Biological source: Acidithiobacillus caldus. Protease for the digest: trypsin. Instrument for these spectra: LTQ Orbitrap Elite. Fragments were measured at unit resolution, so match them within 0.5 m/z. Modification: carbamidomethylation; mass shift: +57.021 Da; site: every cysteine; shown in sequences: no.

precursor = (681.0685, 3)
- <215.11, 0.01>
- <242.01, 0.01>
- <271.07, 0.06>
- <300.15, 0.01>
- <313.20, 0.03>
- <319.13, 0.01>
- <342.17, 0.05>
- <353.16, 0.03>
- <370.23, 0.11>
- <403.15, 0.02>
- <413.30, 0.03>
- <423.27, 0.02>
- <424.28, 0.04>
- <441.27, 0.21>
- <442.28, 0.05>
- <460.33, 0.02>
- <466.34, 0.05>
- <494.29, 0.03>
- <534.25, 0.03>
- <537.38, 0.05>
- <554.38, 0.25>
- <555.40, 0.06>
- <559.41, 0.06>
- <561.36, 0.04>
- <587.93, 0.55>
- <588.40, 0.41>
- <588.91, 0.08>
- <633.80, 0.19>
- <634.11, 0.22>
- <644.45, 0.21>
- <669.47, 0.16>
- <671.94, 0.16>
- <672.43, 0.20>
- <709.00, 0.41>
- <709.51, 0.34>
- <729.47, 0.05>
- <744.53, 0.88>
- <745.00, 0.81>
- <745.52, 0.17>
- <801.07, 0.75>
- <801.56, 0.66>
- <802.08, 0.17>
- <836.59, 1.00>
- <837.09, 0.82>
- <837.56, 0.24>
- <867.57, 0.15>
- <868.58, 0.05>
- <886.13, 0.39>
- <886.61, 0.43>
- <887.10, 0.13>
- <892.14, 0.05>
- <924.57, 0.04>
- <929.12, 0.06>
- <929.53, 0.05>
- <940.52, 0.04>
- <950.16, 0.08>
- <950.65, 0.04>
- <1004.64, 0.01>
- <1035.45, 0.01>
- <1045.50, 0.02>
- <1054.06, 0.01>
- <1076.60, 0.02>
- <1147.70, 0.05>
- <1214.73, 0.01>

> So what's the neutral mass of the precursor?
2040.184 Da, obtained as 3 × (m/z − 1.00728).

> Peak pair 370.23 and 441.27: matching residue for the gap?
The observed gap, 71.04, agrees with the residue mass of alanine (A), 71.04.

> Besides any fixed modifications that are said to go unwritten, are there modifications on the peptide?
Modifications to report: none.

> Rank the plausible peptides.
AAQVAIAELGLPVLQAALHR - 0.99

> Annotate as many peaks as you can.
- y9, 1004.64
- y11++, 587.93
- y12++, 644.45
- y13++, 709.00
- y14++, 744.53
- y15++, 801.07
- y16++, 836.59
- y17++, 886.13
- y18++, 950.16
- y18+++, 634.11
- b3, 271.07
- b4, 370.23
- b5, 441.27
- b6, 554.38
- b9, 867.57
- b10, 924.57
- b4-NH3, 353.16
- b5-NH3, 424.28
- b6-NH3, 537.38
- a5, 413.30
- b5 M+1, 442.28
- b6 M+1, 555.40
- b9 M+1, 868.58

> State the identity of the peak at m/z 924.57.
m/z 924.57 is b10: the first 10 residues (AAQVAIAELG), charge 1+.

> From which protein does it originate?
Chromosome partitioning protein ParA (BAE27_01525, A0A1E7YVE2), residues 151 to 170.